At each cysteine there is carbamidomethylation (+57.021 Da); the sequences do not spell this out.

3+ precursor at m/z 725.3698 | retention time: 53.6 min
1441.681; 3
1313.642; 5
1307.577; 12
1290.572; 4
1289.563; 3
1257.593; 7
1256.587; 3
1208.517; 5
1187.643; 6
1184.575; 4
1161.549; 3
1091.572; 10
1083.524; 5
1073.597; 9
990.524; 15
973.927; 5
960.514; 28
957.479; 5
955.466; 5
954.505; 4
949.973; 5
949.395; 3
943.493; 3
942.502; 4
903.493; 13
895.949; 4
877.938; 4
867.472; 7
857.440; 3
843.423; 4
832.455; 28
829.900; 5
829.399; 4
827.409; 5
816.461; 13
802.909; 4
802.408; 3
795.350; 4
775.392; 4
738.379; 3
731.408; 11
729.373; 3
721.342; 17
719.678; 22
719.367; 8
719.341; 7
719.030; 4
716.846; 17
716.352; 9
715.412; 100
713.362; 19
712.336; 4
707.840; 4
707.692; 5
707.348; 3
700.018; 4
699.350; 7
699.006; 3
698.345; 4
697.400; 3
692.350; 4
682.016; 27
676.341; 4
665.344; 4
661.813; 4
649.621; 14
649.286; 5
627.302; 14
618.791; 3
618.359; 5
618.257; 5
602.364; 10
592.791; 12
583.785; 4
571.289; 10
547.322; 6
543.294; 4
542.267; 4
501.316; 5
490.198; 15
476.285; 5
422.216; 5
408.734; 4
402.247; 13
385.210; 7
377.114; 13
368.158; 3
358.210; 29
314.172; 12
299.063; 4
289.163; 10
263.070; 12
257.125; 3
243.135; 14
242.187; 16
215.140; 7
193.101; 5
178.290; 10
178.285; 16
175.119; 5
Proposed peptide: LEAAWQQQQTSSTPAATVTR [almost certain, 99%]
Modified residues: none | Monoisotopic mass: 2173.0764 Da | Precursor error: +5.2 ppm | Explained intensity: 37% | Backbone bonds with an ion: 16 of 19 | Source protein: Transcriptional regulatory protein YpdB (ypdB, P0AE40) | Measured neutral mass: 2173.088 Da | Stretches of unproven order: L1-E2, T17-T19
Fragment assignments: 175.12 -> y_1; 215.14 -> a_2; 243.14 -> b_2; 314.17 -> b_3; 358.21 -> y_7 2+; 385.21 -> b_4; 408.73 -> y_8 2+; 476.29 -> y_4; 543.29 -> a_5; 547.32 -> y_5; 571.29 -> b_5; 618.36 -> y_6; 665.34 -> y_13-H2O 2+; 697.40 -> y_7-H2O; 699.35 -> b_6; 715.41 -> y_7; 719.37 -> parent-H2O 3+; 729.37 -> y_14-H2O 2+; 738.38 -> y_14 2+; 802.41 -> y_15 2+; 802.91 -> y_15 2+ isotope; 816.46 -> y_8; 827.41 -> b_7; 903.49 -> y_9; 955.47 -> b_8; 957.48 -> y_18-H2O 2+; 990.52 -> y_10; 1083.52 -> b_9; 1091.57 -> y_11; 1184.58 -> b_10; 1441.68 -> b_13-H2O

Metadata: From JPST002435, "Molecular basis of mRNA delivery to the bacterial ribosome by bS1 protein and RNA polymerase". In terms of species, the sample is from Escherichia coli. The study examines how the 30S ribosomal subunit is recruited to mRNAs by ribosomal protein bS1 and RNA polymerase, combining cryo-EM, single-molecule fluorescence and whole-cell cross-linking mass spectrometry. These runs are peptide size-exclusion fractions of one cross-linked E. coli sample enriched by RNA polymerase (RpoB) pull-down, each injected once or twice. Whole-cell cross-linking of E. coli, RpoB pull-down, digestion, peptide size-exclusion chromatography fractionation; LC-MS/MS on Orbitrap Fusion Lumos. Recorded for this sample: fraction: peptide SEC fraction 10. Peptides were generated by digestion with trypsin. Note that the data were acquired on Orbitrap Fusion Lumos with HCD fragmentation.